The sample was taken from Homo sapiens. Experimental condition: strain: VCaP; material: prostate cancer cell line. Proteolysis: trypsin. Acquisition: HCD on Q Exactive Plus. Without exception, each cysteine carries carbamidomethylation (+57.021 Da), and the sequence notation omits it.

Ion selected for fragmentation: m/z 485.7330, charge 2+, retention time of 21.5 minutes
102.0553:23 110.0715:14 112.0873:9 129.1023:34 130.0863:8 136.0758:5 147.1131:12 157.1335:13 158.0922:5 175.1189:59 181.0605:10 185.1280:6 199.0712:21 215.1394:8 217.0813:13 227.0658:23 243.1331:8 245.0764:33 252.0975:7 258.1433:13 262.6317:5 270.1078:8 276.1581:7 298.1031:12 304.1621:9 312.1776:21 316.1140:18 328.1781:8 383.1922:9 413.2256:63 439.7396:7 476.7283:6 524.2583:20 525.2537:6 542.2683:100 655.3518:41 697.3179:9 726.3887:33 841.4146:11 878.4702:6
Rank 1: EDALETHR
Est. probability: 99%
Precursor mass error: -0.1 ppm
Share of listed intensity explained: 76%
Backbone bonds with an ion: 7 of 7
Source protein: Zinc finger and BTB domain-containing protein 16 (ZBTB16, Q05516)
Protein positions: 473-480
Taxon: Homo sapiens
Measured neutral mass: 969.451 Da
Fragment matches:
| m/z | ion |
|---|---|
| 102.0553 | a1 |
| 110.0715 | immonium H |
| 112.0873 | immonium R-NH3 |
| 157.1335 | AL-CO internal |
| 158.0922 | y1-NH3 |
| 175.1189 | y1 |
| 185.1280 | AL internal |
| 215.1394 | LE-CO internal |
| 217.0813 | a2 |
| 227.0658 | b2-H2O |
| 243.1331 | LE internal |
| 245.0764 | b2 |
| 262.6317 | y4-H2O++ |
| 298.1031 | b3-H2O |
| 312.1776 | y2 |
| 316.1140 | b3 |
| 328.1781 | y5++ |
| 413.2256 | y3 |
| 476.7283 | p-H2O++ |
| 524.2583 | y4-H2O |
| 542.2683 | y4 |
| 655.3518 | y5 |
| 726.3887 | y6 |
| 841.4146 | y7 |